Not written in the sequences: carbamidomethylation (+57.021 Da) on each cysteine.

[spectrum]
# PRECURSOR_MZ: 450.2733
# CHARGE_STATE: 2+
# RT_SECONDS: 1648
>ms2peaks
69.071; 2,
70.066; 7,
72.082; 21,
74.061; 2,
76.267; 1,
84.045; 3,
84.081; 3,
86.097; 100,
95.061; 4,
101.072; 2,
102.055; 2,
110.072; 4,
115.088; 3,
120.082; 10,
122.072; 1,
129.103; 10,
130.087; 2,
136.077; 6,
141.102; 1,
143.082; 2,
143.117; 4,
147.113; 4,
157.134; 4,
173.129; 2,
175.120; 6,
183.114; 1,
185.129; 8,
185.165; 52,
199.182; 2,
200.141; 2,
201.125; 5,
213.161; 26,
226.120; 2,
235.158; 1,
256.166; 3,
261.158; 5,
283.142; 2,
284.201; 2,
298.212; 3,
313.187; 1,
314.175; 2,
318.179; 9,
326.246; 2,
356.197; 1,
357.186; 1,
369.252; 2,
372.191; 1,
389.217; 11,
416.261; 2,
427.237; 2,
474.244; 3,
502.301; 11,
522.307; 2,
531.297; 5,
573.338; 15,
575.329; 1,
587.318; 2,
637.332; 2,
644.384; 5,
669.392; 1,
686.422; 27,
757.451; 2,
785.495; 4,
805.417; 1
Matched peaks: [(175.120, "y1"), (416.261, "y3"), (531.297, "y4"), (644.384, "y5"), (757.451, "y6"), (143.082, "b2"), (256.166, "b3"), (369.252, "b4"), (314.175, "y5-NH3^2"), (115.088, "a2"), (298.212, "ALL internal"), (84.045, "imm. Q-NH3"), (86.097, "imm. L/I"), (101.072, "imm. Q")]
Possible peptides:
  AALLDQIR | secure
Theoretical neutral mass: 898.5236 Da; Cleavages seen: 5 of 7; Taxon: Homo sapiens; Measured neutral mass: 898.532 Da; Residues the ladder does not order: Q6-I7

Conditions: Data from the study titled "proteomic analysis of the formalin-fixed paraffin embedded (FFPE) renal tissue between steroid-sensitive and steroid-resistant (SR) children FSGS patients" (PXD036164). The sample was prepared from Homo sapiens. Sample conditions: material: kidney biopsy, formalin-fixed paraffin-embedded; clinical group: focal segmental glomerulosclerosis (children). The peptides result from digestion with trypsin. For these measurements the instrument was Q Exactive HF and fragmentation was done by HCD.